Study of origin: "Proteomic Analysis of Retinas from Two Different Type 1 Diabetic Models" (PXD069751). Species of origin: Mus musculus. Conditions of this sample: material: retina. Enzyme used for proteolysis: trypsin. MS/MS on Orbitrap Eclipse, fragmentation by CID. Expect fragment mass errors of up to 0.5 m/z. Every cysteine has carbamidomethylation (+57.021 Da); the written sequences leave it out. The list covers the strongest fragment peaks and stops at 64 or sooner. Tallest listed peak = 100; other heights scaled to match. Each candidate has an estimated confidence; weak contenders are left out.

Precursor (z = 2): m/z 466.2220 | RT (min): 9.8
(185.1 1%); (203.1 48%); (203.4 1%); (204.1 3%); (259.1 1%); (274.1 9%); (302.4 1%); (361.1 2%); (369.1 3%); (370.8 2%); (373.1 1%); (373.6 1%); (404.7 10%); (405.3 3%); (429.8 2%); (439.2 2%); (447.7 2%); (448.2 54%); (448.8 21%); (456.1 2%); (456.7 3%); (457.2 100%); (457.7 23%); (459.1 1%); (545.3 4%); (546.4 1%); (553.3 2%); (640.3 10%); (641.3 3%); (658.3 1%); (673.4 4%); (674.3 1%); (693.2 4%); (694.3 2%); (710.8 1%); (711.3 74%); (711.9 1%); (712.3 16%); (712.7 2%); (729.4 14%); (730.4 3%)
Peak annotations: 203.1 [y2]; 274.1 [y3]; 369.1 [b3-H2O]; 404.7 [b8-H2O++]; 448.2 [y5]; 457.2 [prec-H2O++]; 545.3 [y6]; 546.4 [y6 isotope]; 640.3 [b6-H2O]; 673.4 [y7]; 674.3 [y7 isotope]; 711.3 [b7-H2O]; 729.4 [b7]; 730.4 [b7 isotope]
Putative peptide: EEKPSSAPS (very strong)
Elemental formula: C38H62N10O17
Explained intensity: 76%
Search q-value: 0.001
From protein: Alpha-crystallin A chain (Cryaa, P24622)
Organism: Mus musculus
Cleavage: one end was not made by the enzyme
Order not shown by the fragments: P8-S9